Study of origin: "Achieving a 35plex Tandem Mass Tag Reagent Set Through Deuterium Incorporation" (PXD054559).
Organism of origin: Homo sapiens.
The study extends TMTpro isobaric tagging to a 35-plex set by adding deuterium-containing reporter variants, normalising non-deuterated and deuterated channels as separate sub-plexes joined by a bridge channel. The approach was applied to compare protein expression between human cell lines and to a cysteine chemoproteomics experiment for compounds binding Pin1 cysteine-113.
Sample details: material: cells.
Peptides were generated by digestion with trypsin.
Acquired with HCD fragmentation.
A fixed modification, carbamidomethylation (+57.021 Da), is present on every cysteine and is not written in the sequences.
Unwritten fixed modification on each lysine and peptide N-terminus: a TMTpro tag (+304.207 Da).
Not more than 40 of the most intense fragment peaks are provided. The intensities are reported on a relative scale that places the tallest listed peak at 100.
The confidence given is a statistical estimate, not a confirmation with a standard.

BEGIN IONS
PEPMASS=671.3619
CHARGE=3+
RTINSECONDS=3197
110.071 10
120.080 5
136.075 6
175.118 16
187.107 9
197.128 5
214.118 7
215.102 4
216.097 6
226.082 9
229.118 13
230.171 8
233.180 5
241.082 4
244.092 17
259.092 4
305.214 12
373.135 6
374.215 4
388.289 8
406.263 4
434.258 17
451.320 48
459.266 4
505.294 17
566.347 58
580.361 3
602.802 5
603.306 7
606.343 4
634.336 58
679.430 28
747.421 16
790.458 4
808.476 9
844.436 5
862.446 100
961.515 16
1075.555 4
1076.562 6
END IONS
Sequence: EAELDVNEELDK
Confidence: very high
Modifications: only the fixed ones
Chemical formula: C74[13C]14H144N16[15N]4O32
Theoretical neutral mass: 2011.0607 Da
Error: +1.6 ppm
Share of listed intensity explained: 84%
Cleavages seen: 11 of 11
Source protein: Platelet-activating factor acetylhydrolase IB subunit beta (PAFAH1B1, P43034)
Residues: 34-45
Species: Homo sapiens
Observed mass: 2011.064 Da
Fragment annotation:
187.107: internal DV-CO
214.118: internal VN
215.102: internal DV
216.097: internal NE-CO
226.082: internal NE-H2O
229.118: internal LD
241.082: internal EE-H2O
244.092: internal NE
259.092: internal EE
305.214: tag ion
373.135: internal NEE
406.263: a1
434.258: b1
451.320: y1
505.294: b2
566.347: y2
606.343: a3
634.336: b3
679.430: y3
747.421: b4
790.458: y4-H2O
808.476: y4
844.436: b5-H2O
862.446: b5
961.515: b6
1075.555: b7